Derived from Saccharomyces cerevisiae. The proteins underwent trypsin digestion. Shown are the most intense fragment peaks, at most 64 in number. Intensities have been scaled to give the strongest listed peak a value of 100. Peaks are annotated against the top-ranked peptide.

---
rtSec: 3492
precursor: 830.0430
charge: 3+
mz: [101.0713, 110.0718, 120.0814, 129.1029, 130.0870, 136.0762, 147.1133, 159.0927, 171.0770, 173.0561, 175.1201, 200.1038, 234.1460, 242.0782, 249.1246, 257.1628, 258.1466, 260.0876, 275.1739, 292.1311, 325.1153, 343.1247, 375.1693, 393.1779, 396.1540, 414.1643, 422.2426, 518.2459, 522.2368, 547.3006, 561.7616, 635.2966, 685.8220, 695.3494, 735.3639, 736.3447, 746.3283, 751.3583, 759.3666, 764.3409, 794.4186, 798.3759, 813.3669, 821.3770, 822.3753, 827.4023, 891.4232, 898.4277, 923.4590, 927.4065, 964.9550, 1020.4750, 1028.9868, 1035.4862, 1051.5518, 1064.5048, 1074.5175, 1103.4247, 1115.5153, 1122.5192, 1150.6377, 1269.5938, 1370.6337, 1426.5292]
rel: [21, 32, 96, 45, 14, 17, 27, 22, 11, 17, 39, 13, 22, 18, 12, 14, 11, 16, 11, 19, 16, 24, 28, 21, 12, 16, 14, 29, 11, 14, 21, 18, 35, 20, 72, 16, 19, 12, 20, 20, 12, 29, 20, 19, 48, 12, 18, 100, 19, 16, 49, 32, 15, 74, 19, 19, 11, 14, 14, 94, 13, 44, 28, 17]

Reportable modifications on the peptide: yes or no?
None to report.

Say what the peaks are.
- y1, 147.1133
- y2, 275.1739
- y3, 422.2426
- y5, 695.3494
- y6, 794.4186
- y7, 923.4590
- y8, 1051.5518
- y9, 1150.6377
- y14++, 891.4232
- y15++, 964.9550
- y16++, 1028.9868
- y17++, 1064.5048
- b2, 173.0561
- b3, 260.0876
- y1-H2O, 129.1029
- y1-NH3, 130.0870
- y2-H2O, 257.1628
- y2-NH3, 258.1466
- y16-NH3++, 1020.4750
- b3-H2O, 242.0782
- b4-H2O, 343.1247
- b5-H2O, 414.1643
- immonium Q, 101.0713
- immonium F, 120.0814
- immonium W, 159.0927

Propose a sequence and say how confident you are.
DGSTAQFEEDEEVKEVSWFQK
Confidence in the match: 0.99

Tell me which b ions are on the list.
b2 and b3.

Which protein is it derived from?
Endoplasmic reticulum membrane protein complex subunit 10 (EMC10, Q12025), residues 151 to 171.

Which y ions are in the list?
y1, y2, y3, y5, y6, y7, y8, y9, y14, y15, y16 and y17.